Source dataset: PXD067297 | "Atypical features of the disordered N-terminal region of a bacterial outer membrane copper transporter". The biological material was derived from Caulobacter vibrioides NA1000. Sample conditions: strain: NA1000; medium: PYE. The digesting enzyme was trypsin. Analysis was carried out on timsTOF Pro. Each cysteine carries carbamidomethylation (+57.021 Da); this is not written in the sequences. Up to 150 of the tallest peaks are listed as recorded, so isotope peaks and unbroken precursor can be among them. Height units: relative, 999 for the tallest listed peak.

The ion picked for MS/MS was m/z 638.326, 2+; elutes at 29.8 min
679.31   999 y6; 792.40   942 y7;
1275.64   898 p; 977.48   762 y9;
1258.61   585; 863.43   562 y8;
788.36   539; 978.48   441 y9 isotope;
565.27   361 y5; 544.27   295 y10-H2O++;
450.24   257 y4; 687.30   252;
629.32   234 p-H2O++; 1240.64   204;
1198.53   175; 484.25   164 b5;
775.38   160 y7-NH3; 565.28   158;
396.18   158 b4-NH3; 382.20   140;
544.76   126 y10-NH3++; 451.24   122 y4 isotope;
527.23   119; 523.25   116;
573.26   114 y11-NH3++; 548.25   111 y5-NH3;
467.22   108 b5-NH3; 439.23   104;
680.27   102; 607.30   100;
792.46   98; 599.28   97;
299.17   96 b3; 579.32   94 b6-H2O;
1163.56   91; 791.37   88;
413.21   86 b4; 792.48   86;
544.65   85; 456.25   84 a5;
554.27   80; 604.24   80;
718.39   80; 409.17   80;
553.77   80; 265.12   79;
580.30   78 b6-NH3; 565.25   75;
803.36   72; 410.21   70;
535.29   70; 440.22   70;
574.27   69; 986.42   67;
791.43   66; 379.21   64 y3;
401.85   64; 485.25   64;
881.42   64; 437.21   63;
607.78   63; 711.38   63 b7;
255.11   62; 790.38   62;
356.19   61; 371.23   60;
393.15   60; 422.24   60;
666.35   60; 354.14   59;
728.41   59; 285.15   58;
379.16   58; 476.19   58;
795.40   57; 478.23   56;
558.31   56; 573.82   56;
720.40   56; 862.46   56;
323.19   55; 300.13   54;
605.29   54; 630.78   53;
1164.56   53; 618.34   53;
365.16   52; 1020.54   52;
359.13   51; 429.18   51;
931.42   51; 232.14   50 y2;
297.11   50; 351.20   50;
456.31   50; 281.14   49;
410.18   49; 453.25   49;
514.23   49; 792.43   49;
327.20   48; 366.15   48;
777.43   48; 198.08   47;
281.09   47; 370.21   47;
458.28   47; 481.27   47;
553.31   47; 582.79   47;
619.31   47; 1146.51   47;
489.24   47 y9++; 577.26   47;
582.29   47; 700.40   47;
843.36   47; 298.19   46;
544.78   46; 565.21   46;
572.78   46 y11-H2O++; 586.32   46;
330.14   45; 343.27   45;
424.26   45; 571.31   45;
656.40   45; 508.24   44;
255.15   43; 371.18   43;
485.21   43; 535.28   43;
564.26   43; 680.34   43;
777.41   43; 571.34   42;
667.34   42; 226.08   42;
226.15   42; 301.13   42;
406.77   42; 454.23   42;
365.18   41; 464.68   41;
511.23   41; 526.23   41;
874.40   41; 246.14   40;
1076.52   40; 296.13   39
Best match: LGQNALNDAFGR
Estimated confidence: 99%
Other contenders: -
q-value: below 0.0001
Protein: 2-isopropylmalate synthase (leuA, B8H607)
Protein positions: 358-369
Organism: Caulobacter vibrioides
Observed mass: 1274.637 Da
Cleavage: one end was not made by the enzyme